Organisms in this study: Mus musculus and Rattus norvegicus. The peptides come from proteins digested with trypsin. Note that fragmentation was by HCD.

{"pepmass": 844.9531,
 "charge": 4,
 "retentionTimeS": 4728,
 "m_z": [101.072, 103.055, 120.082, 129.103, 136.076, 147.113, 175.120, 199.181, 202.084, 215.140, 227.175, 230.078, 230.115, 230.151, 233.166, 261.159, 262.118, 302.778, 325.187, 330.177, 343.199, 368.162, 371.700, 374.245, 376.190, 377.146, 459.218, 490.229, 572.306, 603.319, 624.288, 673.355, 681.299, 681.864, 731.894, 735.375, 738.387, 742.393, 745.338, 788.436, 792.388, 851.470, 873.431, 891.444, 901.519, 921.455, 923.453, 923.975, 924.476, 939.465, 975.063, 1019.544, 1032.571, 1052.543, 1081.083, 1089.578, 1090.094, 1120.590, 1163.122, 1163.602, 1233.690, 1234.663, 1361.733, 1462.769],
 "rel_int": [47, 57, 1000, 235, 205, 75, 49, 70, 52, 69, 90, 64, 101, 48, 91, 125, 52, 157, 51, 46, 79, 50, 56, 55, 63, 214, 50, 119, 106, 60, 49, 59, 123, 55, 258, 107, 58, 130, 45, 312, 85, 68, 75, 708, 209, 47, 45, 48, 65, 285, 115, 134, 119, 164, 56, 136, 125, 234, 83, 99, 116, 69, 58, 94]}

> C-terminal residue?
That is lysine (K).

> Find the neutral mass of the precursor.
In daltons, 3375.783, from (m/z − 1.00728) × 4.

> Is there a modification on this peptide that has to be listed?
No, none.

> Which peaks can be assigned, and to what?
imm Q (101.072) | imm F (120.082) | y1-H2O (129.103) | imm Y (136.076) | y1 (147.113) | int. LL-CO (199.181) | b2 (202.084) | int. LT (215.140) | int. LL (227.175) | int. ND (230.078) | b4++ (230.115) | int. TK (230.151) | int. FL-CO (233.166) | int. FL (261.159) | int. FN (262.118) | int. LTQ-H2O (325.187) | b3 (330.177) | int. LTQ (343.199) | int. YGF (368.162) | int. FLL (374.245) | int. DFL (376.190) | int. FND (377.146) | b4 (459.218) | int. LFND (490.229) | b5 (572.306) | y6 (624.288) | y7 (681.299) | y14++ (731.894) | b6 (735.375) | y15++ (788.436) | b7 (792.388) | y9-H2O (873.431) | y9 (891.444) | y17++ (901.519) | b8-H2O (921.455) | b8 (939.465) | y18++ (975.063) | y10 (1019.544) | y19++ (1032.571) | b9 (1052.543) | y20-NH3++ (1081.083) | y20++ (1089.578) | y11 (1120.590) | y21++ (1163.122) | y12 (1233.690) | b21-H2O++ (1234.663) | y13 (1361.733) | y14 (1462.769)

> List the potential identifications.
SNKELYGFLFNDFLLLTQITKPLGSSSTDK
Match confidence: almost certain, 99%
Lower-ranked matches: n/a

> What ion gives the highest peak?
m/z 120.082 is imm F: the immonium ion of phenylalanine.

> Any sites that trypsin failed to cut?
The number of missed sites is 1: after K3.